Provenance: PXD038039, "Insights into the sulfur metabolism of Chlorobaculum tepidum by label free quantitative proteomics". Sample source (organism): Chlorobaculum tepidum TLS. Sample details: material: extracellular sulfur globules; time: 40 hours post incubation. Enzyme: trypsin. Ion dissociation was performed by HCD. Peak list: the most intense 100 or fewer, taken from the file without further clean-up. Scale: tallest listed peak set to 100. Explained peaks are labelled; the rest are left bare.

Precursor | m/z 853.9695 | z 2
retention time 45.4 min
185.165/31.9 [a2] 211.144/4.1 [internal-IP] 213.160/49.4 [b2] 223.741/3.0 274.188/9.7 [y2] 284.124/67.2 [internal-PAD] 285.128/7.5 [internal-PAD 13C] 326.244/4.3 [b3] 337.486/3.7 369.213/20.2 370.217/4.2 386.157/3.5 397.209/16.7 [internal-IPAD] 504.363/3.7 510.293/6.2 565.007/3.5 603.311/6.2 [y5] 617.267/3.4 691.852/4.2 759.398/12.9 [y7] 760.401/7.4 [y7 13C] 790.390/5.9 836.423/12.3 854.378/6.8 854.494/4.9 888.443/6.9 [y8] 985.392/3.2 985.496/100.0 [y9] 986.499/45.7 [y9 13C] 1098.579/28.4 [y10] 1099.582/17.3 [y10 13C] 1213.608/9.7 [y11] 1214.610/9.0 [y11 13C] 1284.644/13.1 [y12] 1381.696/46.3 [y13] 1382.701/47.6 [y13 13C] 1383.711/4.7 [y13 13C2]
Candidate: IVIPADLPEGVAEEVR
Match confidence: 99%
Runners-up: none
Modified residues: none
Formula: C76H127N19O25
Precursor error: -0.4 ppm
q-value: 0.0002
Species: Chlorobaculum tepidum
Measured neutral mass: 1705.924 Da
Order taken from the database: I1-V2, G10-V11, A12-E14, V15-R16